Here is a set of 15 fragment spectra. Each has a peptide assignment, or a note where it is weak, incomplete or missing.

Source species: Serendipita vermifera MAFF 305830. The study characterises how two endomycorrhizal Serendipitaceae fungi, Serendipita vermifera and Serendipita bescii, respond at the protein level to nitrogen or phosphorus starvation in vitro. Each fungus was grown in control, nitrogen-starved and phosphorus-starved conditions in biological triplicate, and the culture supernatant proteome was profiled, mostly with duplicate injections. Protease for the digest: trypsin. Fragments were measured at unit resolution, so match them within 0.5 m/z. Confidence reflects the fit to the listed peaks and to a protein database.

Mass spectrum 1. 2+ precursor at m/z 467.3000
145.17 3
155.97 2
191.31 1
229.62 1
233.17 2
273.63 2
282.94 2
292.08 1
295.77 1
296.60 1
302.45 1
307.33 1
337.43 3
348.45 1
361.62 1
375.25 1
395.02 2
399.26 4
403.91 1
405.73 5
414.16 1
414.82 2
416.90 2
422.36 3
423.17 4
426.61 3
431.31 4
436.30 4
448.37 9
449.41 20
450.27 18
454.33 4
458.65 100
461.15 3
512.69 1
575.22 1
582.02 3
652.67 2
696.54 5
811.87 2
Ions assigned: nothing assigned
Candidate peptides: no reliable match

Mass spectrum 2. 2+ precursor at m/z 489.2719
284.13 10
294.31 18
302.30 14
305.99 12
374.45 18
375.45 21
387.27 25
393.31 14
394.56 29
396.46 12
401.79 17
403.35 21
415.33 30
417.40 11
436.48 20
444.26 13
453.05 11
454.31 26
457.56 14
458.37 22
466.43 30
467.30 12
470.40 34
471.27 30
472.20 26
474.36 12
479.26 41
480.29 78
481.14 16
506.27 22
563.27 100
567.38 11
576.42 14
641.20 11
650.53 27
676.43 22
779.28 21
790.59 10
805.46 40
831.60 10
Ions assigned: y2 = 294.31; y3 = 393.31; y4 = 506.27; y5 = 563.27; y7 = 805.46; y7^2+ = 403.35; b4 = 415.33; b8 = 831.60; b3-NH3 = 284.13; prec-H2O^2+ = 480.29
Candidate peptides:
#1 DGKNGLVFK (likely, 80%)

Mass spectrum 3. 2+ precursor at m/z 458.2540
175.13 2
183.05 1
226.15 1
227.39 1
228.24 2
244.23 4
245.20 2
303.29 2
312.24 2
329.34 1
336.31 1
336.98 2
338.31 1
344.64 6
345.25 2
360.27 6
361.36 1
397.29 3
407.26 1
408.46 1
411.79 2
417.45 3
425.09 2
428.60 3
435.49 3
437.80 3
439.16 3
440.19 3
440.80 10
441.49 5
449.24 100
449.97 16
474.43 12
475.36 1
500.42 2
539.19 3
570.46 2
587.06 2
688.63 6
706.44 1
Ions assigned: y2 = 303.29; y3 = 360.27; y4 = 474.43; y6 = 688.63; prec-H2O^2+ = 449.24; y3 isotope = 361.36; y4 isotope = 475.36
Candidate peptides:
#1 QVTLNGQR (very likely, 90%)
Modifications: none; Matched intensity: 57%

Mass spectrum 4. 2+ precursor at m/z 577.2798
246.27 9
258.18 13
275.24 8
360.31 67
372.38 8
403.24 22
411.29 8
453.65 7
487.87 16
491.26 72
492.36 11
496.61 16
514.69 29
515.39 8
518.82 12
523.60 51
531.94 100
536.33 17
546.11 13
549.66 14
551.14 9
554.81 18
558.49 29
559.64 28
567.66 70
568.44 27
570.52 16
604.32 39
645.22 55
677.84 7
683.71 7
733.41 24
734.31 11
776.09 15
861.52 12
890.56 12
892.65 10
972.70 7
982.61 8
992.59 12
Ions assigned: y3 = 360.31; y4 = 491.26; y5 = 604.32; y6 = 733.41; y7 = 861.52; b2-H2O = 275.24; b3-H2O = 403.24; b5-H2O = 645.22; y2 or y4^2+ = 246.27; y4 isotope = 492.36; y6 isotope = 734.31
Candidate peptides:
#1 EYQELMNVK (near certain, 98%)
Modifications: none; Matched intensity: 36%

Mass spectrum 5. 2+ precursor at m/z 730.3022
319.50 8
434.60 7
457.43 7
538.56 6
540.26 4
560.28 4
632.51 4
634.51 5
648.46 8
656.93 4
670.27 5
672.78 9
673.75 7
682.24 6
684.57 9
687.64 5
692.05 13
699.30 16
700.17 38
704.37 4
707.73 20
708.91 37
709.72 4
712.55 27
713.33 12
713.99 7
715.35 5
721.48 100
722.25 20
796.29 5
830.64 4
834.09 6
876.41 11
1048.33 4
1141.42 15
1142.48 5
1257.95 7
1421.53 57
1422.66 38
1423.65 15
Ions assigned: nothing assigned
Candidate peptides: no peptide assigned

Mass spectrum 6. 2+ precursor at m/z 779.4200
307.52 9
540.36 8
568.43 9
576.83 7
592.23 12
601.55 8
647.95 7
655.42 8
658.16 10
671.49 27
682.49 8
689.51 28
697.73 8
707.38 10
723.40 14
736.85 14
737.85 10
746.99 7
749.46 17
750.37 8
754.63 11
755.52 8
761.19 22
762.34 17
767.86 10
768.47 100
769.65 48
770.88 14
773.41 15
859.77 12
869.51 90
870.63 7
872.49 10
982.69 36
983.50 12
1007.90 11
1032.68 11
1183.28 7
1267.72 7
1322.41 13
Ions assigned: y7 = 768.47; y8 = 869.51; y9 = 982.69; y12^2+ = 655.42; b6 = 689.51; y6 or b6-H2O = 671.49; y7 isotope = 769.65; y8 isotope = 870.63; y9 isotope = 983.50
Candidate peptides:
#1 TFDVLITPPNVDAR (very likely, 90%)
Modifications: none; Matched intensity: 52%

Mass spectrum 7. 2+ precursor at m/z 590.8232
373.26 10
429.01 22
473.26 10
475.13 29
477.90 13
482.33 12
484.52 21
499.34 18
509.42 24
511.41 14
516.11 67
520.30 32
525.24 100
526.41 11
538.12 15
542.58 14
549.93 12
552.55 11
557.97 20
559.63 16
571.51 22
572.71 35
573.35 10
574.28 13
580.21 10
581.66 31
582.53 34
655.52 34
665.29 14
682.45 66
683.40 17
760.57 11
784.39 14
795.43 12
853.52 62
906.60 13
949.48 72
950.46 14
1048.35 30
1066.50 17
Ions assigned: nothing assigned
Candidate peptides: unassigned

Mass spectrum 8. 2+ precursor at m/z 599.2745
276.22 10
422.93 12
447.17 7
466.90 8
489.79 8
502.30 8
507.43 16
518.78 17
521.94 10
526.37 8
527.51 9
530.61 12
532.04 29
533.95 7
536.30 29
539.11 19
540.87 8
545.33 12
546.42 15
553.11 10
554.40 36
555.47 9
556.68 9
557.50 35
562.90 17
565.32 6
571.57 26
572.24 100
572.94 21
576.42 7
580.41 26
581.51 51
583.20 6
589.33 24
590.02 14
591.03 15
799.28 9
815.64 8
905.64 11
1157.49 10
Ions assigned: nothing assigned
Candidate peptides: unknown

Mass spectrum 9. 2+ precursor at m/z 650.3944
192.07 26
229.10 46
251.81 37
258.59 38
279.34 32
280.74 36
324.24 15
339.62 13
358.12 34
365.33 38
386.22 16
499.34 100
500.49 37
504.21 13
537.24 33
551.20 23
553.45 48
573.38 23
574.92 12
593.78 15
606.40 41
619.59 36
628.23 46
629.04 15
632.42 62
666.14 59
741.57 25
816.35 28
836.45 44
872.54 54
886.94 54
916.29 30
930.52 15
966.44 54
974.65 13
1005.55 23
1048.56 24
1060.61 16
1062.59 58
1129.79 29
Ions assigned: nothing assigned
Candidate peptides: unknown

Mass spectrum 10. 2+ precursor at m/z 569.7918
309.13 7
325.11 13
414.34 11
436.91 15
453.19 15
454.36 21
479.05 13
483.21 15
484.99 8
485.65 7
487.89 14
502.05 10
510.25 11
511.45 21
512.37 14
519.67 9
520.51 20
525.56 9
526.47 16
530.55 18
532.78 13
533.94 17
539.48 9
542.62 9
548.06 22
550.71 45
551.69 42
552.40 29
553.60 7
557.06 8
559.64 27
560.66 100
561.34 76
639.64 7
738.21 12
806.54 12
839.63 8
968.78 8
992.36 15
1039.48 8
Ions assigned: nothing assigned
Candidate peptides: not identified

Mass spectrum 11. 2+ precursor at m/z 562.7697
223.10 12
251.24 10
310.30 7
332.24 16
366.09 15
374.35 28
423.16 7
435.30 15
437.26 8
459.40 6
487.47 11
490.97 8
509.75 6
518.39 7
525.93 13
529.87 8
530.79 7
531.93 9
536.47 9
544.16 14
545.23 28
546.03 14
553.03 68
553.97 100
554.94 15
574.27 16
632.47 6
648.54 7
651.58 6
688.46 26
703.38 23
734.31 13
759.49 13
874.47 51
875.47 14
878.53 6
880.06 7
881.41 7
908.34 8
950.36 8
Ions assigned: y3 = 374.35; y4 = 487.47; y5 = 574.27; y6 = 688.46; y7 = 759.49; y8 = 874.47; b2 = 251.24; b3 = 366.09; b4 = 437.26; b9 = 950.36; b7-NH3 = 734.31; a2 = 223.10; prec-H2O^2+ = 553.97; y8 isotope = 875.47
Candidate peptides:
#1 SYDANSLAQR (near certain, 98%)
Modifications: none; Matched intensity: 50%

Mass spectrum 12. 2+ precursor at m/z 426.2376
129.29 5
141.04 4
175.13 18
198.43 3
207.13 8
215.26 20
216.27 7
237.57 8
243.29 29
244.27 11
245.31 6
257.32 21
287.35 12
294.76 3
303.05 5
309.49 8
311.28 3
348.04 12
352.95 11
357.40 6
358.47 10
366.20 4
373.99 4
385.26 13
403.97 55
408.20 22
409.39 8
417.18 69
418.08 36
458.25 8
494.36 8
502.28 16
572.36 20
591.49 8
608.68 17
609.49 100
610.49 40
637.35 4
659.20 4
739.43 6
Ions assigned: nothing assigned
Candidate peptides: unknown

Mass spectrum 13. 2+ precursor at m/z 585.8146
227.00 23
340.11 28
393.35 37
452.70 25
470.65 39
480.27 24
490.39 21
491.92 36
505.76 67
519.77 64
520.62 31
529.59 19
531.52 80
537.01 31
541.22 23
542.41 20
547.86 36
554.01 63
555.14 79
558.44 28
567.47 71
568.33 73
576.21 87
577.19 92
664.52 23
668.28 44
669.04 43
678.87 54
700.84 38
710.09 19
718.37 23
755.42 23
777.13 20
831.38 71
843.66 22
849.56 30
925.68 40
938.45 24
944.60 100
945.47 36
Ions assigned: y3 = 393.35; y4 = 480.27; y5 = 567.47; y6 = 668.28; y7 = 831.38; y8 = 944.60; y9^2+ = 529.59; b8 = 925.68; prec-H2O^2+ = 577.19; y8 isotope = 945.47
Candidate peptides:
#1 IILYTSSM[Oxidation]AR (near certain, 99%)
Modifications: oxidation on M8; Matched intensity: 31%

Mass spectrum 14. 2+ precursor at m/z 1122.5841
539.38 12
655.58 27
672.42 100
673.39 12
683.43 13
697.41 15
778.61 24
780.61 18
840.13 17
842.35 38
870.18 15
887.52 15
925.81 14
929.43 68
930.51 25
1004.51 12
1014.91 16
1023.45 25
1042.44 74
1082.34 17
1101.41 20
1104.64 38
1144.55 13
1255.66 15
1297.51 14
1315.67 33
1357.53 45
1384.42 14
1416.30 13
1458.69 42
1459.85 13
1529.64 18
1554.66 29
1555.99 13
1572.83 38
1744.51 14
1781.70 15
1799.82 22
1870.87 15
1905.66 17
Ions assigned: y6 = 672.42; y8 = 842.35; y9 = 929.43; y10 = 1042.44; y13 = 1357.53; y14 = 1458.69; y15 = 1529.64; y21^2+ = 1023.45; b10 = 887.52; b14 = 1315.67; b17 = 1572.83; b19 = 1799.82; b20 = 1870.87; b8-H2O = 697.41; b14-H2O = 1297.51; b15-H2O = 1384.42; b17-H2O = 1554.66; b19-H2O = 1781.70; y6 isotope = 673.39; y9 isotope = 930.51; y14 isotope = 1459.85
Candidate peptides:
#1 VVADDGSAATSDIISGINLAAQR (near certain, 99%)
Modifications: none; Matched intensity: 67%

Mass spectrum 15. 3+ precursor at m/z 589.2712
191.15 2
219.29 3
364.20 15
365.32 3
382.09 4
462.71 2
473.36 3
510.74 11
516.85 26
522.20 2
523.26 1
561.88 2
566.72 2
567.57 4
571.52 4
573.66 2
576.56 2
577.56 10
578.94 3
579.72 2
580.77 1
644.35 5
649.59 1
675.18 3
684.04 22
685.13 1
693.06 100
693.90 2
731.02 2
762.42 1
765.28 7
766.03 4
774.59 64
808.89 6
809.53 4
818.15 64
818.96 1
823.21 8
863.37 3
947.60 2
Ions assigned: y4 = 473.36; y6 = 675.18; y7 = 762.42; y8 = 863.37; y11^2+ = 644.35; y12^2+ = 693.06; y13^2+ = 774.59; y13^3+ = 516.85; y14^2+ = 818.15; b3 = 382.09; y12-H2O^2+ = 684.04; y13-H2O^2+ = 765.28; y13-H2O^3+ = 510.74; y14-H2O^2+ = 808.89; b3-H2O = 364.20; a2 = 191.15; b3-H2O isotope = 365.32
Candidate peptides:
#1 MSYPTWHTSSDNIAR (near certain, 99%)
Modifications: none; Matched intensity: 84%